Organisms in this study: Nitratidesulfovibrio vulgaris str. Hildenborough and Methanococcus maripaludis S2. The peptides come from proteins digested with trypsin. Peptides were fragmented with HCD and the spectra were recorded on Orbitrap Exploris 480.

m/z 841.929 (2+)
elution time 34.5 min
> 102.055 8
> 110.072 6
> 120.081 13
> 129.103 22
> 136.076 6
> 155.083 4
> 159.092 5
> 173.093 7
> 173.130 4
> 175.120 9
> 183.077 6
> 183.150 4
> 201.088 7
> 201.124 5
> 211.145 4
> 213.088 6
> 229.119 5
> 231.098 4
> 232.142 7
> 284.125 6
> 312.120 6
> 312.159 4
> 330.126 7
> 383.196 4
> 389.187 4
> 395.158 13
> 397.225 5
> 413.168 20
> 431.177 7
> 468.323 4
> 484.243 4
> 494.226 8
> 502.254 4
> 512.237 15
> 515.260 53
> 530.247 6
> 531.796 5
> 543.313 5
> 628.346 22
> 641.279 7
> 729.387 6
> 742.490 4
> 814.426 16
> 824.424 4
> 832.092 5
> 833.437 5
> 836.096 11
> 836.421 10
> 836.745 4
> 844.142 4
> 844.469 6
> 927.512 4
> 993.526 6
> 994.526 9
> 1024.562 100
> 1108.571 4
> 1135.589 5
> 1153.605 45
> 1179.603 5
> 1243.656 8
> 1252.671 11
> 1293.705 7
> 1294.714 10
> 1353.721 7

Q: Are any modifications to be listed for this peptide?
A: None.

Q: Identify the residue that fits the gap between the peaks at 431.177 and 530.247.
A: The distance between the peaks is 99.070, which fits the residue mass of valine (V), 99.068.

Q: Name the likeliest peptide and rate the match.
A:
1) EAETVEPLWLPGEGR 99%

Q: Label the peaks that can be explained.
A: y9 = 1024.562 | y5 = 515.260 | y10 = 1153.605 | y6 = 628.346 | b4-H2O = 413.168 | y7 = 814.426 | b5-H2O = 512.237 | y11 = 1252.671 | y1 = 175.120 | a1 = 102.055 | y2 = 232.142 | b4 = 431.177 | a2 = 173.093 | y12 = 1353.721 | b2 = 201.088 | b6-H2O = 641.279 | b5 = 530.247 | b3-H2O = 312.120 | internal ET-H2O = 213.088 | internal PGE = 284.125 | b2-H2O = 183.077 | internal PLW = 397.225 | y10-H2O = 1135.589 | internal TV = 201.124 | Imm-W = 159.092 | internal VE = 229.119 | y8 = 927.512 | internal PG = 155.083 | internal ET = 231.098 | a5 = 502.254 | internal PL = 211.145 | internal TV-CO = 173.130 | internal PL-CO = 183.150

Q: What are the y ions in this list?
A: y1, y2, y5, y6, y7, y8, y9, y10, y11 and y12.

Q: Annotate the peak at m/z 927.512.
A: For m/z 927.512, the assignment is y8: the last 8 residues (LWLPGEGR), charge 1+.

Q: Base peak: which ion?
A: At m/z 1024.562 the ion is y9, which denotes the last 9 residues (PLWLPGEGR), charge 1+.

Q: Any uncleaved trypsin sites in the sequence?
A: The peptide contains none.